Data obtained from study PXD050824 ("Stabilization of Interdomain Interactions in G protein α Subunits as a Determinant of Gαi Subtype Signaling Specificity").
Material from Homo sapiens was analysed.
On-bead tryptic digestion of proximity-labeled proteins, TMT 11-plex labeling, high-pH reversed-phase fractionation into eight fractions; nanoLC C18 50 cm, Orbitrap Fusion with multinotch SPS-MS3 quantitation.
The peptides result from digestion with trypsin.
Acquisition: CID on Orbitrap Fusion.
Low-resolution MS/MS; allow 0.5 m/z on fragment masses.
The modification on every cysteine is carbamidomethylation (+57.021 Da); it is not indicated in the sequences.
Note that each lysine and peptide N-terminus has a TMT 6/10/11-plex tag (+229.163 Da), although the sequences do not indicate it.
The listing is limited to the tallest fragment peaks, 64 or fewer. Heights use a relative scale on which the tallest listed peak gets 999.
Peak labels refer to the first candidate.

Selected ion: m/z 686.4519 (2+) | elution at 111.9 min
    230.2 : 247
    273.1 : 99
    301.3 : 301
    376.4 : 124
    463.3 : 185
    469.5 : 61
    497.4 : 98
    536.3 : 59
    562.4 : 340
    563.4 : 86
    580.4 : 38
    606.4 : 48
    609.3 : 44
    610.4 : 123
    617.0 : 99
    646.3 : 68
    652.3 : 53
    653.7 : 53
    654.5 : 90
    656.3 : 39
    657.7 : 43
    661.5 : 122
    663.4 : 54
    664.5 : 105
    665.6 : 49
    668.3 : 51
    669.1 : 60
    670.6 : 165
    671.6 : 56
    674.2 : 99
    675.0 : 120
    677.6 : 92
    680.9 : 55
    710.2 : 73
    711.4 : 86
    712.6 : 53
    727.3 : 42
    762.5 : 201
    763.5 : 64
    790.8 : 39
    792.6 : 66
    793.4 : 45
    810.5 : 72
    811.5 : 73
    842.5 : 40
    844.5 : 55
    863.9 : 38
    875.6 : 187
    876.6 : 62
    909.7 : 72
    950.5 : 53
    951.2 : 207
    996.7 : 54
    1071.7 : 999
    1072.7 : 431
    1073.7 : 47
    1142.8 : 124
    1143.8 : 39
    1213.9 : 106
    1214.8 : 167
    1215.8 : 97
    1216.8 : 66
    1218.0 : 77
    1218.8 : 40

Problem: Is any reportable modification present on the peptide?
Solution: The answer is no.

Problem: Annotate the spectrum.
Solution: 376.4 (y1 +K) | 463.3 (y2 +S) | 562.4 (y3 +V) | 661.5 (y4 +V) | 762.5 (y5 +T) | 875.6 (y6 +L) | 1071.7 (y8 +PV) | 301.3 (b1 +A) | 497.4 (b3 +PV) | 610.4 (b4 +L) | 711.4 (b5 +T) | 810.5 (b6 +V) | 909.7 (b7 +V) | 996.7 (b8 +S) | 792.6 (b6-H2O) | 469.5 (a3) | 677.6 (precursor-H2O++) | 563.4 (y3 isotope) | 763.5 (y5 isotope) | 876.6 (y6 isotope) | 1072.7 (y8 isotope)

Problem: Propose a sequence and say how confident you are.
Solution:
1. APVLTVVSK - very high

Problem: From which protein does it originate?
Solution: Unconventional myosin-XIX (MYO19, Q96H55), residues 589 to 597.

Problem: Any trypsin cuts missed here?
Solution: No, none.